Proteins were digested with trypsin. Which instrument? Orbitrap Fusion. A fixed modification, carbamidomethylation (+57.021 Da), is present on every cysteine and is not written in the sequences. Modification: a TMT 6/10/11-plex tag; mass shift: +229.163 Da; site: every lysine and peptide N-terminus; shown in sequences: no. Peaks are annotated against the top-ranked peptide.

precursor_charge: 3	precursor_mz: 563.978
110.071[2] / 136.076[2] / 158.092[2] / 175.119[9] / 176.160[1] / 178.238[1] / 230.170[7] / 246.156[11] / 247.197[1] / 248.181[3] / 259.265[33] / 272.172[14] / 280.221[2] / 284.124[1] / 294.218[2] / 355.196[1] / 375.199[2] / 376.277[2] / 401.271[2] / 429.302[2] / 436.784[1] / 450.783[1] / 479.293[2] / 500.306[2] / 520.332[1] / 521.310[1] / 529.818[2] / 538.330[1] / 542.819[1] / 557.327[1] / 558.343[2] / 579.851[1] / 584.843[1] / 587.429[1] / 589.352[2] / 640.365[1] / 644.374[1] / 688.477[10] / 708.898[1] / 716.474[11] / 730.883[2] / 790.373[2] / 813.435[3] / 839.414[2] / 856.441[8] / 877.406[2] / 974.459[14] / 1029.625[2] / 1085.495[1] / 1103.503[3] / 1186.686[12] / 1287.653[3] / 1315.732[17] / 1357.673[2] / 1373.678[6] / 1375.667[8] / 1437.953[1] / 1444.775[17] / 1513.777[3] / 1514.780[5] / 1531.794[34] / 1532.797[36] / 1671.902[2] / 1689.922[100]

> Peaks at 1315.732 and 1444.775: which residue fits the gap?
The gap amounts to 129.043; the matching residue is glutamate (E) at residue mass 129.043.

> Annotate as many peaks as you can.
y1-NH3 (158.092); y1 (175.119); tag ion (230.170); y2 (246.156); b1 2+ (294.218); y3 (375.199); b4 2+ (450.783); b5 2+ (479.293); b6-NH3 2+ (521.310); b6 2+ (529.818); b7-H2O 2+ (584.843); b1 (587.429); a2 (688.477); b2 (716.474); y7 (790.373); y8 (877.406); y9 (974.459); y10-H2O (1085.495); y10 (1103.503); b7 (1186.686); b8 (1315.732); b9 (1444.775); prec (1689.922)

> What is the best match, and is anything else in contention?
KEPSGTQEEAR (99%)

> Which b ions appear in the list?
b1, b2, b4, b5, b6, b7, b8 and b9.

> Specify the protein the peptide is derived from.
Pectate lyase (pel, P39116), residues 121 to 131.

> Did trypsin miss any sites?
Yes, 1: after K1.